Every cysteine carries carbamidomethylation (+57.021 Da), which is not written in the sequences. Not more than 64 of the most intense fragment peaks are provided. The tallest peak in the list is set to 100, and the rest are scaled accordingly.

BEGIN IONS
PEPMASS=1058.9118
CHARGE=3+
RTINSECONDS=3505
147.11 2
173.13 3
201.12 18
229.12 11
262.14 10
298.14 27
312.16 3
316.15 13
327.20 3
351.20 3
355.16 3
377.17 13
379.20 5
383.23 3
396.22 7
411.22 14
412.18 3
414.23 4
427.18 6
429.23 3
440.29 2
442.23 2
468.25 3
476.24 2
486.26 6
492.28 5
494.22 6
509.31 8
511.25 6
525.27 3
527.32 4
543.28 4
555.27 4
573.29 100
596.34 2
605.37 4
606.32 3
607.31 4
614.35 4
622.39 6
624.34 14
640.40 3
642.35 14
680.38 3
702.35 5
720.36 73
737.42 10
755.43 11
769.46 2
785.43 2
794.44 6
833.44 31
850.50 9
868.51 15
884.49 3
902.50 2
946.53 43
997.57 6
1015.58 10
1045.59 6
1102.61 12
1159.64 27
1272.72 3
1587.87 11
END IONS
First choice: (carb)-EPRKIYELAGKMKDLSLGGVLLFPVDDK (98%)
Theoretical neutral mass: 3173.7159 Da
Matched intensity: 68%
Organism: Homo sapiens
Observed mass: 3173.714 Da
Order taken from the database: E1-K13, D14-L15
Fragment annotation: 147.11 y1 | 173.13 int. LS-CO | 201.12 int. LS | 229.12 int. DL | 262.14 y2 | 298.14 int. DLS-H2O | 312.16 int. PVD | 316.15 int. DLS | 327.20 int. LGGV | 377.17 y3 | 427.18 int. PVDD | 429.23 int. DLSL | 476.24 y4 | 555.27 y5-H2O | 573.29 y5 | 680.38 y13^2+ | 702.35 y6-H2O | 720.36 y6 | 785.43 b13-H2O^2+ | 794.44 b13^2+ | 833.44 y7 | 946.53 y8 | 1045.59 y9 | 1102.61 y10 | 1159.64 y11 | 1272.72 y12 | 1587.87 b13

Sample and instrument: Derived from Homo sapiens. Fragmentation was carried out by HCD.